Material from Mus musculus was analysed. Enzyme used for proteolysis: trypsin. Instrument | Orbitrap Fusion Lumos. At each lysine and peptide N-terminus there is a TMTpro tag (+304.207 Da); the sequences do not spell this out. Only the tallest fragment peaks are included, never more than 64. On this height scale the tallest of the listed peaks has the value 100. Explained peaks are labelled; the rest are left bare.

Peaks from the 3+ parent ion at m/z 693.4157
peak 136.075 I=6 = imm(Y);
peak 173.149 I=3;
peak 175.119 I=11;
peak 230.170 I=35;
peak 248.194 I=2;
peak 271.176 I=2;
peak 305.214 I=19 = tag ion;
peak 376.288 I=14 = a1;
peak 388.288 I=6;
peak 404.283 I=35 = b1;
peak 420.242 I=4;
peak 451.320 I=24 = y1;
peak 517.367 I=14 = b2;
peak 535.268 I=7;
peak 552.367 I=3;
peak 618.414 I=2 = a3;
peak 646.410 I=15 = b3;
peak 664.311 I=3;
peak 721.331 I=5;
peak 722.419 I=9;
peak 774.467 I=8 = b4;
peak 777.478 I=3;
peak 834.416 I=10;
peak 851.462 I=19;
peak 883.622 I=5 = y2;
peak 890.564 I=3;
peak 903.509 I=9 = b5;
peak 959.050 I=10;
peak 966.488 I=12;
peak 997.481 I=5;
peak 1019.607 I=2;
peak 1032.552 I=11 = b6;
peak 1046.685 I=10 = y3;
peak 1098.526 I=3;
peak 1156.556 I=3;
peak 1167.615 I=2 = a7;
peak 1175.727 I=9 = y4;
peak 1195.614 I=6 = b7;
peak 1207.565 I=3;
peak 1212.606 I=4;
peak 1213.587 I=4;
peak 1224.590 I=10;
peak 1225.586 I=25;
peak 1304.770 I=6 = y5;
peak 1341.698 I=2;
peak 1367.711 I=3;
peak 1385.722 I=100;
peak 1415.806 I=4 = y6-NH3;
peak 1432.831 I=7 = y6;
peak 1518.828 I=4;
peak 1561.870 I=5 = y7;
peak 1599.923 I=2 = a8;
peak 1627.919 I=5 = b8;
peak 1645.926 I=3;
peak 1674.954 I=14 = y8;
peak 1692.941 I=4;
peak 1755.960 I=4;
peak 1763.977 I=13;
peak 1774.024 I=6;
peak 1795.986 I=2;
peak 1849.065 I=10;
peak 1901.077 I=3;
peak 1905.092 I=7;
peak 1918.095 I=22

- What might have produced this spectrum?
  VLEQEEYKK, probability 0.99

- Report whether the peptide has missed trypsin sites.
  1 found, after K8.

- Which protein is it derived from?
  Myosin-2 (Myh2, G3UW82), residues 498 to 506 (shared; other genes: 7).

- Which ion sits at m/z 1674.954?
  What appears at m/z 1674.954 is y8, namely the last 8 residues (LEQEEYKK), charge 1+.